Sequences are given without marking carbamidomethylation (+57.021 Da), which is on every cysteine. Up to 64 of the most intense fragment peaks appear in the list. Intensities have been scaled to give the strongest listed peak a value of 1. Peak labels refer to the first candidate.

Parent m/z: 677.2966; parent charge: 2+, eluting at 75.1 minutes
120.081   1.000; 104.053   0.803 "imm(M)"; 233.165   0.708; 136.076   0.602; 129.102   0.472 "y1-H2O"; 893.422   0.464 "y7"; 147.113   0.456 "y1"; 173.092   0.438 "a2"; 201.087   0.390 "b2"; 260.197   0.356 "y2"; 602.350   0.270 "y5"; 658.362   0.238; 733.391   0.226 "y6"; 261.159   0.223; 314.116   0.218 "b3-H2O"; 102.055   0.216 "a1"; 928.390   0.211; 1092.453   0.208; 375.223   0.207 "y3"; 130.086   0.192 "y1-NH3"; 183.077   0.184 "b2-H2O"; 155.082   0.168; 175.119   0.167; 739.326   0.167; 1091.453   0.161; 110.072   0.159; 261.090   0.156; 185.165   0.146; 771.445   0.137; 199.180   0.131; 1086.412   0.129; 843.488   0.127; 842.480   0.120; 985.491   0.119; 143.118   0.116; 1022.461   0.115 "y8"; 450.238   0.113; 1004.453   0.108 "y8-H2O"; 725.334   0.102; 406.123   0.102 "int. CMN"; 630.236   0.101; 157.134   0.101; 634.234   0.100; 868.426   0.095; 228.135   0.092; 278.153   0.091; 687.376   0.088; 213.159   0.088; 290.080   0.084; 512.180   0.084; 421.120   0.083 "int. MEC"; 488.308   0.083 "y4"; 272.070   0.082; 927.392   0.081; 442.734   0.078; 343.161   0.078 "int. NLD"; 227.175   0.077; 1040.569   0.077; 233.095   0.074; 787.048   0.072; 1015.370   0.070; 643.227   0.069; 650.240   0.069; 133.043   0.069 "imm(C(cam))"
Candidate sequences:
  EAMECMNLDIK, probability 0.99
Mods: only the fixed ones; Precursor mass error: +0.9 ppm; Share of listed intensity explained: 44%; Backbone bonds with an ion: 9 of 10; Residues whose order the peaks leave open: E1-A2

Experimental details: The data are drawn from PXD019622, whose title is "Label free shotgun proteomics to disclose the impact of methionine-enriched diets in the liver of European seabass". The sample derives from Dicentrarchus labrax. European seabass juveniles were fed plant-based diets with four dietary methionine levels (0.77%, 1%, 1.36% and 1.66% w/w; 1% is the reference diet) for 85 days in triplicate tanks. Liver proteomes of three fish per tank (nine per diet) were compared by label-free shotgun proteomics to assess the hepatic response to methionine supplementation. Sample conditions: material: liver; time: 85 days of feeding. Enzymatic digestion was performed using trypsin. The measurements were made on Q Exactive.